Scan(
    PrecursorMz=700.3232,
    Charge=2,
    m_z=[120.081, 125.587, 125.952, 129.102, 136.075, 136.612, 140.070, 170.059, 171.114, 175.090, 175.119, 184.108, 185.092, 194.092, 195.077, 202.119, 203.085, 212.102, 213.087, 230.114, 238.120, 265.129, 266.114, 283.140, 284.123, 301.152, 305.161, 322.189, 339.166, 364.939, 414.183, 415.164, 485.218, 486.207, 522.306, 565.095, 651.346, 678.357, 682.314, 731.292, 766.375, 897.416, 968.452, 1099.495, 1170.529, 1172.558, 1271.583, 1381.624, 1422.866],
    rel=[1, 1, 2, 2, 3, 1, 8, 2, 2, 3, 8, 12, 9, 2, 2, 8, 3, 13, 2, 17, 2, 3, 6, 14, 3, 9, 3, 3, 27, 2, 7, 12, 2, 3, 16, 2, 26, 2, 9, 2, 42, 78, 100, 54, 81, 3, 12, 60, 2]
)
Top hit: QTAMAMDESLFR
Confidence: 0.99
Mods: none
Share of listed intensity explained: 76%
Bond coverage: 10 of 11
Precursor neutral mass: 1398.632 Da
Termini: one end was not made by the enzyme
Assigned peaks: y8 (968.45) | y10 (1170.53) | y7 (897.42) | y9 (1099.50) | y6 (766.38) | y5 (651.35) | b2 (230.11) | y4 (522.31) | b3-H2O (283.14) | b2-H2O (212.10) | b4-NH3 (415.16) | y11 (1271.58) | b3 (301.15) | y1 (175.12) | a2 (202.12) | b4-H2O (414.18) | int. AM (203.09) | b3-NH3 (284.12) | int. AM-CO (175.09) | b5-NH3 (486.21) | y2 (322.19) | y2-NH3 (305.16) | b7-H2O (731.29) | b2-NH3 (213.09) | b5-H2O (485.22) | imm(F) (120.08)

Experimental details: Organisms in this study: Spodoptera frugiperda and Trichoplusia ni. The sample: strain: High Five; material: cells; extract: tryptic peptides, high pH reversed-phase prefractionated; method: MaxQuant Andromeda peak list, HCD FTMS. The proteins had been digested by trypsin. The peak lists were processed by MaxQuant, which moves fragments of known charge to their 1+ m/z.